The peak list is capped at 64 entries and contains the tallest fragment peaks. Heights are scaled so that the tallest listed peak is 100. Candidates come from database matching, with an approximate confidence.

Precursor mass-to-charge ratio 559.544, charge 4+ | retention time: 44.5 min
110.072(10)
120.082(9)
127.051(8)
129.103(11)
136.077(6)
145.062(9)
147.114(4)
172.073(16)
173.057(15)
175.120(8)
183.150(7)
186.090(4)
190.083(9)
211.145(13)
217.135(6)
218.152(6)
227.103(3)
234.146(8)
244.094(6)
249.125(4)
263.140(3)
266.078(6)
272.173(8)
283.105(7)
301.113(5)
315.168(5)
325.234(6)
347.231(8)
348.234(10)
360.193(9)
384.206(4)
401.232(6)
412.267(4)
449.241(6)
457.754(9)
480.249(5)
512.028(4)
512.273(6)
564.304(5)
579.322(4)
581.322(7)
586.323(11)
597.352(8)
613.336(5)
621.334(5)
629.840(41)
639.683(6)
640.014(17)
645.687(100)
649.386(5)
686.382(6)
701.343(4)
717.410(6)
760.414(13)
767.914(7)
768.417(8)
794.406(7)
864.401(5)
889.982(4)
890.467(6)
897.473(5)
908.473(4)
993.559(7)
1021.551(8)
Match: DGQPFRYISGSIHYSRVPR (99%)
Share of listed intensity explained: 56%
Backbone bonds with an ion: 10 of 18
From protein: Beta-galactosidase (GLB1, P16278)
Residues: 44-62
Residues whose order the peaks leave open: D1-G2, F5-R6, G10-I12, H13-V17
Ion assignments:
  110.07 H immonium
  120.08 F immonium
  136.08 Y immonium
  145.06 a2
  173.06 b2
  175.12 y1
  186.09 int. GQ
  272.17 y2
  283.11 b3-H2O
  301.11 b3
  401.23 int. PFR
  449.24 y7-NH3++
  457.75 y7++
  512.27 y13+++
  586.32 y10++
  597.35 y5-NH3
  613.34 y15+++
  629.84 y11++
  645.69 y16+++
  686.38 y12++
  701.34 b6
  760.41 y6-NH3
  767.91 y13++
  768.42 y13++ iso1
  864.40 b7
  897.47 y7-NH3

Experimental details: Organism(s): Homo sapiens. Proteolytic enzyme: trypsin. Fragmentation: HCD.